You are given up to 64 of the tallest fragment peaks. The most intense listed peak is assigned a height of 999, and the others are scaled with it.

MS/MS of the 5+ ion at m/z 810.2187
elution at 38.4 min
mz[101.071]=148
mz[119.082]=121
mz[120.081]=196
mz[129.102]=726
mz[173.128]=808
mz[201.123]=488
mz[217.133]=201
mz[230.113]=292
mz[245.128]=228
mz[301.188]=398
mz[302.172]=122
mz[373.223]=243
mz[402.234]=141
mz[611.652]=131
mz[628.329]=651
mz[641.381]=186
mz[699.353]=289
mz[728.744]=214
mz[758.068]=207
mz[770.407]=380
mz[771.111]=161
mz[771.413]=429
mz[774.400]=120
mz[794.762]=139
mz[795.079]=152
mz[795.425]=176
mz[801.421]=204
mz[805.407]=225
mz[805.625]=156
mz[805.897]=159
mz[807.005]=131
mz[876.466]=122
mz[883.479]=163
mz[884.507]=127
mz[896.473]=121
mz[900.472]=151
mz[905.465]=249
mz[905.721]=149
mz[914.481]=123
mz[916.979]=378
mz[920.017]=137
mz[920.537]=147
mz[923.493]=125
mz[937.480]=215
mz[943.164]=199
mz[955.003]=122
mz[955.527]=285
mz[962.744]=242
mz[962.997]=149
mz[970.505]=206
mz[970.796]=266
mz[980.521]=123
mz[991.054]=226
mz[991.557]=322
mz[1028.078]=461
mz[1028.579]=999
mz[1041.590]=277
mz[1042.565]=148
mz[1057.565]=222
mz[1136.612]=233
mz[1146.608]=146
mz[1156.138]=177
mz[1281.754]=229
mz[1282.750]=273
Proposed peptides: {"SLTQAVDKFTESDNEATQTAAANLKKNLSSLAAPETPGK": "fairly confident, 90%"}
Modifications: none; Molecular formula: C172H284N48O64; Error: +3.1 ppm; Matched intensity: 42%; Cleavages seen: 17 of 38; Protein: Redoxin domain protein (Amuc_2173, B2UPV2); Taxon: Akkermansia muciniphila; Measured neutral mass: 4046.057 Da; Order not fixed by the main ion series: S1-L2, Q4-E11, S12-E15, T17-Q18, N23-L28, P34-E35, P37-K39
Interpreted peaks:
101.071,imm Q
120.081,imm F
129.102,y1-18
173.128,a2
201.123,b2
301.188,y3
302.172,b3
402.234,y4
628.329,y6
770.407,y8
794.762,y24(3+)
883.479,y9
884.507,y17(2+)
920.017,y18(2+)
943.164,y28(3+)
955.527,y19(2+)
970.505,y10
991.054,y20(2+)
991.557,y20(2+)+i
1041.590,y21(2+)
1057.565,y11
1156.138,y23(2+)

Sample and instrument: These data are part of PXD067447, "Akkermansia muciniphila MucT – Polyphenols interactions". This sample is of Akkermansia muciniphila ATCC BAA-835 origin. The sample: strain: MucT (ATCC BAA-835); material: cells; medium: basal medium; treatment: vehicle control; time: 21 h. The digest was prepared with trypsin. The peptide ions were fragmented by HCD; the mass spectrometer was Orbitrap Exploris 480.